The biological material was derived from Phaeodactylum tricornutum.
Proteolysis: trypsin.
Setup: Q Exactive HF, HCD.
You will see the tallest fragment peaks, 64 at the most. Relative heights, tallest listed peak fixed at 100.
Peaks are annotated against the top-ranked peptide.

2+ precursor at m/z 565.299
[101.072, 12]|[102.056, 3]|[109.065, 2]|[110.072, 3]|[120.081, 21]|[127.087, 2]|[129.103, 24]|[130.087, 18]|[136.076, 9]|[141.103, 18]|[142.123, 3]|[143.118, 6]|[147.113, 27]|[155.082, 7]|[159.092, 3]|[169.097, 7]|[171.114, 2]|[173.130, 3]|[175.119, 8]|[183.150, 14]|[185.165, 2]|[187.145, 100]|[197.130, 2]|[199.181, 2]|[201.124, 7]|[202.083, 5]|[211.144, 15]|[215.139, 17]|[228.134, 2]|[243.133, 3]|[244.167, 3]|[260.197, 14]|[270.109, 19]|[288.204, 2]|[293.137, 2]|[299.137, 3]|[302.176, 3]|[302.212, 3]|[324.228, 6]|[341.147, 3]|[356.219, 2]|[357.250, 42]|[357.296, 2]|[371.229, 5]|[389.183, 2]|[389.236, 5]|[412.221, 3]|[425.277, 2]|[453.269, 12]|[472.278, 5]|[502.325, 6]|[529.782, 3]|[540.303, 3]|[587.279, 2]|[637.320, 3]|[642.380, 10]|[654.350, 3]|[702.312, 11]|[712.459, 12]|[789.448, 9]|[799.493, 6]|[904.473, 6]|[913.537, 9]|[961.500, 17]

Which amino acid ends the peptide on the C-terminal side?
The residue is lysine (K).

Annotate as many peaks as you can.
147.113  y1 +K
260.197  y2 +L
357.250  y3 +P
472.278  y4 +D
642.380  y6 +GL
789.448  y7 +F
904.473  y8 +D
961.500  y9 +G
529.782  y10^2 +P
169.097  b2 +AP
341.147  b4 +GD
129.103  y1-H2O
130.087  y1-NH3
141.103  a2
270.109  internal PGD
120.081  immonium F

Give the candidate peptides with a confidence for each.
1. APGDFGLDPLK, near certain, 99%
Likely also present: TLNSPLLEIK (2+, m/z 564.34): b2 215.139, y4 502.325, y6 712.459, y7 799.493, y8 913.537